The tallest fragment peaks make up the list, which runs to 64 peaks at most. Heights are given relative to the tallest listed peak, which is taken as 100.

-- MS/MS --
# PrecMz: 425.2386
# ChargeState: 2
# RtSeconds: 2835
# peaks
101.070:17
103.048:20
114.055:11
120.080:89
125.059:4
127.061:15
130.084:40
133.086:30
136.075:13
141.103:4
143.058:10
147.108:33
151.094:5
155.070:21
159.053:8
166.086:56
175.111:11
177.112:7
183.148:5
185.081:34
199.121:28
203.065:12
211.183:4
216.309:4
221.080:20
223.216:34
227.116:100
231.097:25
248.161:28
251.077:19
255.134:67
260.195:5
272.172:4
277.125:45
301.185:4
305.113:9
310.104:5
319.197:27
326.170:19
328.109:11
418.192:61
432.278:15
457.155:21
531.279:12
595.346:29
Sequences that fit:
1. (+26)-IDYLATK (90%)
Precursor mass error: -2.0 ppm
Intensity explained: 28%
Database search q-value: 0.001
Precursor neutral mass: 848.463 Da
Order taken from the database: I1-D2, T6-K7
Matched peaks:
248.161,y2
319.197,y3
432.278,y4
595.346,y5
255.134,b2
418.192,b3
531.279,b4
130.084,y1-17
301.185,y3-18
136.075,immonium Y

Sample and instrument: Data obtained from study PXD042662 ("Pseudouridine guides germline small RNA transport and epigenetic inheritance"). The sample analysed here came from Arabidopsis thaliana. Experimental condition: extract: anti-GFP immunoprecipitation. The proteins were cleaved with trypsin. Acquisition was done on Orbitrap Exploris 480.